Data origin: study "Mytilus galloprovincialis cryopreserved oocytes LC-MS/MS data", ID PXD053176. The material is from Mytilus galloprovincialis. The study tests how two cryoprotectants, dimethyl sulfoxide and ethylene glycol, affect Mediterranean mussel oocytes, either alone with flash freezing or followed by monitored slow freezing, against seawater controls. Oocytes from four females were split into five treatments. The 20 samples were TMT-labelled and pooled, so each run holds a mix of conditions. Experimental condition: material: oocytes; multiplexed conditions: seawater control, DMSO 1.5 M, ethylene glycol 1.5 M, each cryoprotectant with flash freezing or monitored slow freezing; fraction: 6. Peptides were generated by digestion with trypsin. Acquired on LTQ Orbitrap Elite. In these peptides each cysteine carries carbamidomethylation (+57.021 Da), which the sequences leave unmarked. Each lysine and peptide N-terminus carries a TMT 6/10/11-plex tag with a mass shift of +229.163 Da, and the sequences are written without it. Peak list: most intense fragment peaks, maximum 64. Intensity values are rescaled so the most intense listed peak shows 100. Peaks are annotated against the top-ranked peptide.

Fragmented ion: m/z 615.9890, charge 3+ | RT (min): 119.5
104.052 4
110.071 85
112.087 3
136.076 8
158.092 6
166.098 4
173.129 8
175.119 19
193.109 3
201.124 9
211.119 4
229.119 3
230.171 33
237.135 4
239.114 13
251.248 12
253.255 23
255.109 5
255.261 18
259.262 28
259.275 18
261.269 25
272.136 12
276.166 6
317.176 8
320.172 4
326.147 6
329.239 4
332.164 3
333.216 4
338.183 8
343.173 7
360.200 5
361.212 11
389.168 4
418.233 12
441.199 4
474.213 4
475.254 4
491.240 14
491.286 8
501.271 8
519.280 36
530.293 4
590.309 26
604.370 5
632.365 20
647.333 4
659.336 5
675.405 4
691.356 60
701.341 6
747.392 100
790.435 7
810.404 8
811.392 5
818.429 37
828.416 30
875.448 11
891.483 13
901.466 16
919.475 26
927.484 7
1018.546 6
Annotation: y1 (175.12), y3 (360.20), y4 (491.24), y5 (590.31), y6 (691.36), y7 (828.42), y8 (927.48), b1 (361.21), b2 (418.23), b3 (519.28), b4 (632.37), b5 (747.39), b6 (818.43), b7 (919.48), b8 (1018.55), y1-NH3 (158.09), y2-NH3 (272.14), y3-NH3 (343.17), y4-NH3 (474.21), y7-H2O (810.40), y7-NH3 (811.39), b3-H2O (501.27), b7-H2O (901.47), a1 (333.22), a3 (491.29), a4 (604.37), a6 (790.44), a7 (891.48), int(TV-CO) (173.13), int(TV) (201.12), int(HT-CO) (211.12), int(LD) (229.12), int(VH) (237.14), int(HT) (239.11), int(TVH-H2O) (320.17), int(TVM) (332.16), int(TVH) (338.18), immonium M (104.05), immonium H (110.07), immonium R-NH3 (112.09), intact tag (230.17)
Top hit: MGTLDATVHTVMANR [0.99]
Calculated mass: 1844.9440 Da
Matched intensity: 76%
Bonds covered: 13 of 14
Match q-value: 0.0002
Taxon: Mytilus galloprovincialis
Neutral mass: 1844.945 Da
Order taken from the database: A13-N14